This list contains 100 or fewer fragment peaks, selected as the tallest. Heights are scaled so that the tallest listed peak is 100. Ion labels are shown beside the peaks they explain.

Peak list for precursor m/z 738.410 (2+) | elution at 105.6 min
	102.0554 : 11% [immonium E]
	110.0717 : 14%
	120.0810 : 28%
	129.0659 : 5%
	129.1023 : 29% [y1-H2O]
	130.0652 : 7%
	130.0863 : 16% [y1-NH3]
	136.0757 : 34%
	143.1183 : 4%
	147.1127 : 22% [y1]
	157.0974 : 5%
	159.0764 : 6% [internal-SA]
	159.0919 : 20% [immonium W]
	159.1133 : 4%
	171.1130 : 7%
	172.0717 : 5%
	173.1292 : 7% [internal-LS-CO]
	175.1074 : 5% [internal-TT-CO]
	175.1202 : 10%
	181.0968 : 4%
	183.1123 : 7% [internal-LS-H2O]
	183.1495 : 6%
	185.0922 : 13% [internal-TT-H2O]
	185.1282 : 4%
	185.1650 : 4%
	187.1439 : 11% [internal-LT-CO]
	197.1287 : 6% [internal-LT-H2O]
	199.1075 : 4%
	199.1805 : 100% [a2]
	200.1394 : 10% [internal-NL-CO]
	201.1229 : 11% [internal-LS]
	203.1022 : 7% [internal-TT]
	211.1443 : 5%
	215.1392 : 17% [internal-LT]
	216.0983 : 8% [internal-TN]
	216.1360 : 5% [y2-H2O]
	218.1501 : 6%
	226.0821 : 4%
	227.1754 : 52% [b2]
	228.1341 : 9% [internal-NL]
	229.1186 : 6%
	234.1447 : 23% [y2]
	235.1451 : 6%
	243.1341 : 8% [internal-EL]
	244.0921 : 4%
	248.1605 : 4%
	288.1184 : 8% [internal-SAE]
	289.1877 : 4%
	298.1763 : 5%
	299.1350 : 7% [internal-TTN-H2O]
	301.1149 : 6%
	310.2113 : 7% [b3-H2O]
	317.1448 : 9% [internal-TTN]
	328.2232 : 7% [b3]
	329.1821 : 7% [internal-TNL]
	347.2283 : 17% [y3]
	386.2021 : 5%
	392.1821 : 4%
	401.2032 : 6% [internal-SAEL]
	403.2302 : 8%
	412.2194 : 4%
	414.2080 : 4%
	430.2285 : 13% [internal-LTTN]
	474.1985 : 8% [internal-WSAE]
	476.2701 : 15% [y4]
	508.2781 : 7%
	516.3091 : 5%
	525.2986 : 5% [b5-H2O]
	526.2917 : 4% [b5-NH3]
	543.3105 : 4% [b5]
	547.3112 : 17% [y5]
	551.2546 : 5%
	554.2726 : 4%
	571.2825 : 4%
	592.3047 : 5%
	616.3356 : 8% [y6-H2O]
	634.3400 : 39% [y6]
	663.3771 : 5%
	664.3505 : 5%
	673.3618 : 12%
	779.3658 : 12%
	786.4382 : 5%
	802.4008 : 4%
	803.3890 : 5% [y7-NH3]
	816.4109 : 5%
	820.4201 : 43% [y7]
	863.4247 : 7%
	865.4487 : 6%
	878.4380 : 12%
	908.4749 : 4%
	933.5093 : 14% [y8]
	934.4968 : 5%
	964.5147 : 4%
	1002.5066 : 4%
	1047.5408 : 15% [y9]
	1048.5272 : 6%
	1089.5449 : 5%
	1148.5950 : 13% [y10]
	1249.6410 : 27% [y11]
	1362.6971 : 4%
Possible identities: {"ILTTNLWSAELSK": "80%", "IITTNLWSAELSK": "15%"}
Neutral mass: 1474.805 Da

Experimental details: Sample origin: Glycine max. The sample: material: leaf; setting: growth chamber, vermiculite; time: 28 days after planting. Enzyme: trypsin. The spectra were recorded on Q Exactive HF.